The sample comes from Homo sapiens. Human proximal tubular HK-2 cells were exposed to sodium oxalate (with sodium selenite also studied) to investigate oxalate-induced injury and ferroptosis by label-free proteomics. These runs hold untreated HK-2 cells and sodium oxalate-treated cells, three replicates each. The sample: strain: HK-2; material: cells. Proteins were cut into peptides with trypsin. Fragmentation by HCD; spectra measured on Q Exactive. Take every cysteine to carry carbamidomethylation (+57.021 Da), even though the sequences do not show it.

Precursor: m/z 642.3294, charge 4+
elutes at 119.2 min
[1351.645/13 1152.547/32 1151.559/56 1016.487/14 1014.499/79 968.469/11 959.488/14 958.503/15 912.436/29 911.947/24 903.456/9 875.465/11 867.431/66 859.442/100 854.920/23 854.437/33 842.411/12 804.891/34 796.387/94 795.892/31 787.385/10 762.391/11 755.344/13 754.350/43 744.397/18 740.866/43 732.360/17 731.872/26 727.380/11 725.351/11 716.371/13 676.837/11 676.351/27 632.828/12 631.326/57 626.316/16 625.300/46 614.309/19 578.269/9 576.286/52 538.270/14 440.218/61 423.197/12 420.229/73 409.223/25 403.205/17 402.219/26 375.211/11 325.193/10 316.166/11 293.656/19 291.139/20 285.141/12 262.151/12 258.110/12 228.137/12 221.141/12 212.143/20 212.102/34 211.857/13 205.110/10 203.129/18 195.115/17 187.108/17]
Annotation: 262.151 y2 +SR, 409.223 y3 +F, 205.110 y3^2, 538.270 y4 +E, 625.300 y5 +S, 754.350 y6 +E, 867.431 y7 +L, 1014.499 y8 +F, 1151.559 y9 +H, 576.286 y9^2, 632.828 y10^2 +I, 676.351 y11^2 +S, 740.866 y12^2 +E, 804.891 y13^2 +Q, 854.437 y14^2 +V, 911.947 y15^2 +D, 968.469 y16^2 +I, 716.371 y18^3 +PN, 420.229 b3 +KYQ, 631.326 b5 +PN, 316.166 b5^2, 744.397 b6 +I, 859.442 b7 +D, 958.503 b8 +V, 731.872 y12-18^2, 732.360 y12-17^2, 795.892 y13-18^2, 796.387 y13-17^2, 959.488 y16-18^2, 1016.487 y17-18^2, 402.219 b3-18, 403.205 b3-17, 614.309 b5-17, 727.380 b6-17, 842.411 b7-17, 228.137 internal NI, 258.110 internal QE, 325.193 internal PNI, 440.218 internal PNID
Proposed peptide: KYQPNIDVQESIHFLESEFSR
Certainty: almost certain, 99%
Mods: none; Formula: C115H172N30O37; Intensity explained: 76%; Backbone bonds with an ion: 16 of 20; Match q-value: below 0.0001; Taxon: Homo sapiens; Measured neutral mass: 2565.288 Da